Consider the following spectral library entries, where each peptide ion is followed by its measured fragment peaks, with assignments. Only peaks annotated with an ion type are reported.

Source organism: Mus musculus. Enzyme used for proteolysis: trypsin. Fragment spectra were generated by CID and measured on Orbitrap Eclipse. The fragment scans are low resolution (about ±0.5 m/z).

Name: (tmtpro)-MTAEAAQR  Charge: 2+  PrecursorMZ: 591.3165
175.10 63 y1
357.09 51 y3-17
408.26 61 a1
436.25 298 b1
445.24 999 y4
537.30 137 b2
582.40 287 precursor-18^2+
608.30 125 b3
645.22 99 y6
646.13 27 y6 M+1
709.33 29 a4
737.35 851 b4
738.53 36 b4 M+1
746.26 317 y7
747.25 36 y7 M+1
808.37 295 b5
879.35 277 b6
979.50 26 a7
1007.41 186 b7
1008.31 46 b7 M+1
Match confidence: 99%

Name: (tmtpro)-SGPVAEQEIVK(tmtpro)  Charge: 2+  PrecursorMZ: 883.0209
392.17 150 b1
451.39 936 y1
550.38 798 y2
663.59 289 y3
792.34 152 y4
845.32 308 b6
874.24 224 precursor-18^2+
920.44 307 y5
973.52 127 b7
1049.49 254 y6
1102.48 440 b8
1120.51 456 y7
1215.67 879 b9
1216.66 209 b9 M+1
1297.70 309 b10-17
1314.63 999 b10
1315.67 293 b10 M+1
1316.68 405 y9
1373.75 499 y10
Match confidence: 99%